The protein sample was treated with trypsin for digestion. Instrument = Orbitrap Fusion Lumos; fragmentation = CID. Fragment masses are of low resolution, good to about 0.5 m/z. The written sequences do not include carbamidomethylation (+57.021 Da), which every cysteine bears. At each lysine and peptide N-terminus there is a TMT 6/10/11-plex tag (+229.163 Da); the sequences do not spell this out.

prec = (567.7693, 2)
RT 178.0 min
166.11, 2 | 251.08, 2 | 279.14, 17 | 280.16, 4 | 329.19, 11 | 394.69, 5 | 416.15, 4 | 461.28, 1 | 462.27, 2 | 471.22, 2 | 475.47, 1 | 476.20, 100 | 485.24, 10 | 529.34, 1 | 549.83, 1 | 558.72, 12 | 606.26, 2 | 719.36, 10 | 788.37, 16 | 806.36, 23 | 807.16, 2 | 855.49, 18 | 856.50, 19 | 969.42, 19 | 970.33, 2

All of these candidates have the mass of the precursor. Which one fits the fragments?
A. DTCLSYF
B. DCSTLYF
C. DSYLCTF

Option A. b and y ions with a match: 8 for A, 4 for B and 2 for C.

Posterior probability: 98%
Peaks accounted for: y1 = 166.11, y2 = 329.19, y3 = 416.15, p-18(2+) = 558.72, b3 = 606.26, b4 = 719.36, b5-18 = 788.37, b5 = 806.36, b5 M+1 = 807.16, b6 = 969.42, b6 M+1 = 970.33